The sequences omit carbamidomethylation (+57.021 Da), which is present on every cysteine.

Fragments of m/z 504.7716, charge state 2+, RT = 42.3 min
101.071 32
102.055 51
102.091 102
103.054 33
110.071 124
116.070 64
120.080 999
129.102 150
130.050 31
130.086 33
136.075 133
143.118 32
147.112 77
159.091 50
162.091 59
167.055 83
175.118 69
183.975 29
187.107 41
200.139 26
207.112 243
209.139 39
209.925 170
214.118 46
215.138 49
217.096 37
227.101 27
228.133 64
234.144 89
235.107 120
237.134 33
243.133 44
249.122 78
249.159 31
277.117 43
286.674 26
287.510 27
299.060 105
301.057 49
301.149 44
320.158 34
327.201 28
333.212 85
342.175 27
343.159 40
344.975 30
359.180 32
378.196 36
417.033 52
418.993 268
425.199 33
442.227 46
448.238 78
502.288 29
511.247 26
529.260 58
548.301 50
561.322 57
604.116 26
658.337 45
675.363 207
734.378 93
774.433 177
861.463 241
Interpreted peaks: 147.112 = y1 +K, 234.144 = y2 +S, 333.212 = y3 +V, 448.238 = y4 +D, 561.322 = y5 +L, 675.363 = y6 +N, 774.433 = y7 +V, 861.463 = y8 +S, 235.107 = b2 +FS, 129.102 = y1-H2O, 130.086 = y1-NH3, 658.337 = y6-NH3, 217.096 = b2-H2O, 207.112 = a2, 187.107 = SV internal, 200.139 = NL-CO internal, 214.118 = VN internal, 228.133 = NL internal, 301.149 = SVN internal, 327.201 = VNL internal, 343.159 = NLD internal, 442.227 = VNLD internal, 120.080 = immonium F
Top candidate: FSVNLDVSK
ID confidence: very high, 99%
Elemental formula: C45H73N11O15
Monoisotopic mass: 1007.5288 Da
Error: -0.1 ppm
Cleavages seen: 8 of 8
Neutral mass: 1007.529 Da
Order not shown by the fragments: none

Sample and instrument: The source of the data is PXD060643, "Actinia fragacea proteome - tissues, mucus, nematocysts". The biological source of the sample is Actinia fragacea. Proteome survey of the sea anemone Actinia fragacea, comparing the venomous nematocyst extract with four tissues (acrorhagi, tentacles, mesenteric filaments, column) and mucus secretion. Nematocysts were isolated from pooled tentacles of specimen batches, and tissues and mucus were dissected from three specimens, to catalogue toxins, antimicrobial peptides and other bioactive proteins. Sample conditions: extract: SDT buffer protein extract, trypsin digest. Enzyme used for proteolysis: trypsin. Which instrument? Q Exactive HF.